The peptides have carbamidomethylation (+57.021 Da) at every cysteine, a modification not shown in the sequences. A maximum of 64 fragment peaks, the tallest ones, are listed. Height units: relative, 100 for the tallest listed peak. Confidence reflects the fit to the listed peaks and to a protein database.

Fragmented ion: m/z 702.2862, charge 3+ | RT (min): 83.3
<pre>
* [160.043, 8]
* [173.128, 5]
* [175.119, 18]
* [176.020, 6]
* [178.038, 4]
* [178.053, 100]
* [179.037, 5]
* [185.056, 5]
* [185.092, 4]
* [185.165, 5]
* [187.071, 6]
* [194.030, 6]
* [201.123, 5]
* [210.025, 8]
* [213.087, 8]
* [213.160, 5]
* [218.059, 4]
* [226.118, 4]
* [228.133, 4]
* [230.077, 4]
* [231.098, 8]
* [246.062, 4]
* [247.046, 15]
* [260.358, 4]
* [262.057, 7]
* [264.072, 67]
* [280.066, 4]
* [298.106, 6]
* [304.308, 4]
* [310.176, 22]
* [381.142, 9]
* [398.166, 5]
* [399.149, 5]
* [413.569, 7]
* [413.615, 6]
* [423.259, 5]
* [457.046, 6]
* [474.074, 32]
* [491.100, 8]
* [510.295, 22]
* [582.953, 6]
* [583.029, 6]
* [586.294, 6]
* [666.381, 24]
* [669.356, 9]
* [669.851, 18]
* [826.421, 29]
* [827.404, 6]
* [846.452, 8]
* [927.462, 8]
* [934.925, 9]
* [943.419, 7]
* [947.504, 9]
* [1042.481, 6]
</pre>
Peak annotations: {"310.176": "y(2) +YK", "423.259": "y(3) +L", "510.295": "y(4) +S", "666.381": "y(6) +GV", "826.421": "y(7) +C", "927.462": "y(8) +T", "1042.481": "y(9) +D", "187.071": "b(2) +EG", "298.106": "b(3)-H2O", "399.149": "b(4)-H2O"}
Peptide candidates:
1. EGETCGAEDNDTCGVSLYK (confidence 90%)
Chemical formula: C83H129N23O37S2
Theoretical neutral mass: 2103.8361 Da
Bonds covered: 8 of 18
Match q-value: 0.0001
From protein: Fibulin-2 (Fbln2, P37889)
Location: 488-506

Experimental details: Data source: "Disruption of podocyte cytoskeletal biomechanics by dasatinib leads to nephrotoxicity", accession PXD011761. The material is from Mus musculus. The study asks how the kinase inhibitor dasatinib injures kidney podocytes and causes glomerular toxicity. Differentiated, conditionally immortalized mouse podocytes were treated for 1 h with 2 µM dasatinib or DMSO vehicle (3 replicates each). Tyrosine-phosphorylated proteins were enriched and quantified by label-free spectral counting. Sample details: strain: conditionally immortalized mouse podocyte line; material: differentiated podocytes (cultured cells); treatment: dasatinib; dose: 2 µM; time: 1 h treatment; extract: phosphotyrosine immunoprecipitation, in-gel trypsin digest. The protease here was trypsin. Measured on Q Exactive.